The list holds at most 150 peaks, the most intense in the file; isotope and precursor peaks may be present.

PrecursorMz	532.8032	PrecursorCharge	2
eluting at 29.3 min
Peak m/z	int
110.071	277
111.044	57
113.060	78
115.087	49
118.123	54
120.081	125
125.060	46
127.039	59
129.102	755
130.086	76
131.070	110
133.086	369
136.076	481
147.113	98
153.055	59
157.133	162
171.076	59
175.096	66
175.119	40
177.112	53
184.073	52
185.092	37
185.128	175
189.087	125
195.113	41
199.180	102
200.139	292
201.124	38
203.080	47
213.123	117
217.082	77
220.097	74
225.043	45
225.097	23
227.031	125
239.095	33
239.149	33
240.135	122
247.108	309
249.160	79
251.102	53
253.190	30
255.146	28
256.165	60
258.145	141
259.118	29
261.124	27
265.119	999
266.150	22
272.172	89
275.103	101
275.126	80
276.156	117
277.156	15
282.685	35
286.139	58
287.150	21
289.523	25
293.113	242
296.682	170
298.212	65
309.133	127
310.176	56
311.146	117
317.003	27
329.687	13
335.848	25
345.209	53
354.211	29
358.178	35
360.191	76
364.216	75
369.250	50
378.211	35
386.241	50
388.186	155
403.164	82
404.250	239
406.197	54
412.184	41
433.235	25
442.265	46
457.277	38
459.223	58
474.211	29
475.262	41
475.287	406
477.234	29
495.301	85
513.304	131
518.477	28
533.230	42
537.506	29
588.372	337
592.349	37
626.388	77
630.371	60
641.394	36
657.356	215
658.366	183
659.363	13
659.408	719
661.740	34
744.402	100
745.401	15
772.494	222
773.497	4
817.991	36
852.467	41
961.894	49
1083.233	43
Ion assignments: 147.113 y1 +K | 276.156 y2 +E | 404.250 y3 +K | 475.287 y4 +A | 588.372 y5 +I | 659.408 y6 +A | 772.494 y7 +I | 293.113 b2 +EY | 406.197 b3 +I | 477.234 b4 +A | 129.102 y1-H2O | 130.086 y1-NH3 | 258.145 y2-H2O | 386.241 y3-H2O | 457.277 y4-H2O | 641.394 y6-H2O | 275.103 b2-H2O | 388.186 b3-H2O | 459.223 b4-H2O | 265.119 a2 | 256.165 internal AIA | 298.212 internal IAI | 369.250 internal IAIA | 442.265 internal IAKE | 136.076 Imm-Y | 773.497 y7 isotope
Possible identities:
  EYIAIAKEK - confident, 99%
Chemical formula: C49H81N11O15 | Intensity explained: 47% | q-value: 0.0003 | Order not fixed by the main ion series: E1-Y2

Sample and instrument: Organism of origin: Homo sapiens. The sample: material: lung tumor tissue; clinical group: non-small cell lung carcinoma; extract: MHC class I immunoprecipitation (W6/32), eluted peptides. The peptides were analyzed without enzymatic digestion. MS used: orbitrap.